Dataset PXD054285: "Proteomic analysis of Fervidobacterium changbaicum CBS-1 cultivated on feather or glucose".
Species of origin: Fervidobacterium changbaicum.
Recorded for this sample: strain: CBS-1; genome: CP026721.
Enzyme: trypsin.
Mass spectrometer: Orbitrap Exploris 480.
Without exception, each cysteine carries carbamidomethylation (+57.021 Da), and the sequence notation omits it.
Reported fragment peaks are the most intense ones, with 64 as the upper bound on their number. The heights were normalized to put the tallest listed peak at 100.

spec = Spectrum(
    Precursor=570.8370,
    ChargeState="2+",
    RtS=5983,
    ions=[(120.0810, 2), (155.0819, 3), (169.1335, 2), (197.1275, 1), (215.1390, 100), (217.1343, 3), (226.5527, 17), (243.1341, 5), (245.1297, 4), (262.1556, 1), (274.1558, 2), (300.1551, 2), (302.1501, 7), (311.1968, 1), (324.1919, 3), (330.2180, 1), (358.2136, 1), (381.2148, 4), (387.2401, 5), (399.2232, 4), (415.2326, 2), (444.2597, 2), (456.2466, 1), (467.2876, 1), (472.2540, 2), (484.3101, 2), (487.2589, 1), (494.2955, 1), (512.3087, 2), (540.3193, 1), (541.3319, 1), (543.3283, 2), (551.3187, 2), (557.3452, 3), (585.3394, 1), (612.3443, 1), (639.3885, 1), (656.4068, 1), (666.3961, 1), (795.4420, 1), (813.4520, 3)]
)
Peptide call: EIVGLGPFIPV, tentative, 50%; alternatively ELVGLGPFIPV, tentative, 50%
Mass alone cannot separate the I and L versions.
Measured neutral mass: 1139.659 Da
Peaks accounted for under the best match: 120.0810 = imm. F; 155.0819 = internal GP; 197.1275 = y2-H2O+; 215.1390 = y2+; 217.1343 = internal PF-CO; 243.1341 = b2+; 245.1297 = internal PF; 302.1501 = internal GPF; 324.1919 = b3-H2O+; 358.2136 = internal PFI; 381.2148 = b4-H2O+; 399.2232 = b4+; 415.2326 = internal LGPF; 484.3101 = a5+; 494.2955 = b5-H2O+; 512.3087 = b5+; 551.3187 = b6-H2O+; 795.4420 = b8-H2O+; 813.4520 = b8+